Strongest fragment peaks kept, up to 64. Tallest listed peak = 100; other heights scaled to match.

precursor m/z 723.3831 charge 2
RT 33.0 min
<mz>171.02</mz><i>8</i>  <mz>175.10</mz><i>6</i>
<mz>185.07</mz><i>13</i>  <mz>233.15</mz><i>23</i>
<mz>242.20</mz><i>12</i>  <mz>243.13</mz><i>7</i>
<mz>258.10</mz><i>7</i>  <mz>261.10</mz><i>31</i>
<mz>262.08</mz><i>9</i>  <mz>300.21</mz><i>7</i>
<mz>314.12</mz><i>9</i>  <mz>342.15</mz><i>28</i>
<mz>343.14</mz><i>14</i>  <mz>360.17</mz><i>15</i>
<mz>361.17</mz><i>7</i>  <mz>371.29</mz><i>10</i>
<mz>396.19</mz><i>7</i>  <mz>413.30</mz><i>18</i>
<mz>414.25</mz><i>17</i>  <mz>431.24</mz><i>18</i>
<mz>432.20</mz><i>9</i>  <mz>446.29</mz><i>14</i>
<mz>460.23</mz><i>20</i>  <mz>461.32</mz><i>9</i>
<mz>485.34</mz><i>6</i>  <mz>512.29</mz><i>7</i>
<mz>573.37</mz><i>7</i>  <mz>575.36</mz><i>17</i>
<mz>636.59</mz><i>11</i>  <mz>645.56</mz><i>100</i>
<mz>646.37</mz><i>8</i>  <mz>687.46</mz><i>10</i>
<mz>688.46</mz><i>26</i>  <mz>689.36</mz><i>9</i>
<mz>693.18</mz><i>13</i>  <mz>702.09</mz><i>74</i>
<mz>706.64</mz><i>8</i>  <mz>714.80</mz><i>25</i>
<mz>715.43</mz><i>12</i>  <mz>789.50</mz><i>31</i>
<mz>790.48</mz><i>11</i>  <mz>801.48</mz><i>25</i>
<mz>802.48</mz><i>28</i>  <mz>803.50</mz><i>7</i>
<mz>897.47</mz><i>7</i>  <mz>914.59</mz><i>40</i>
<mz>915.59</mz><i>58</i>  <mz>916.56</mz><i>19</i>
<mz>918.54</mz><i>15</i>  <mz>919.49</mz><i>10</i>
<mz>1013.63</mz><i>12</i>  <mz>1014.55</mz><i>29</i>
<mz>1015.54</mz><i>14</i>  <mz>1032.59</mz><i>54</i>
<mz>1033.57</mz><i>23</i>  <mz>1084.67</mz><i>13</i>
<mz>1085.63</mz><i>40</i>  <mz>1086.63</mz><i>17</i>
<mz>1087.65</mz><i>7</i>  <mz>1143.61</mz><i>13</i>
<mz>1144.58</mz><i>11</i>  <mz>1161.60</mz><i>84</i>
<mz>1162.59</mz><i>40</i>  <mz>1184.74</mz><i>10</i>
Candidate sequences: {"(carb)-IKENETLESALR": "good"}
Modifications: carbamylation on the N-terminus
Elemental formula: C60H104N18O23
Theoretical neutral mass: 1444.7522 Da
Intensity explained: 41%
Peak annotations: 175.10 y1, 446.29 y4, 575.36 y5, 688.46 y6, 789.50 y7, 918.54 y8, 1032.59 y9, 1161.60 y10, 645.56 y11²⁺, 414.25 b3, 1014.55 y9-H2O, 1143.61 y10-H2O, 396.19 b3-H2O, 636.59 b11²⁺ or y11-H2O²⁺, 689.36 y6 iso1, 790.48 y7 iso1, 919.49 y8 iso1, 1033.57 y9 iso1, 1162.59 y10 iso1

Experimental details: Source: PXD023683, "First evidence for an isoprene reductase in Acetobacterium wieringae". An anaerobic enrichment culture dominated by Acetobacterium wieringae (with a minor Comamonas sp.) was grown on H2/bicarbonate with or without isoprene to find proteins involved in isoprene reduction to methylbutene. Label-free comparative metaproteomics of replicate cultures from both conditions was combined with metagenome-assembled genomes. The sample was digested using trypsin. Tandem mass spectra were obtained on Orbitrap Fusion Lumos by means of HCD fragmentation. The fragment scans are low resolution (about ±0.5 m/z).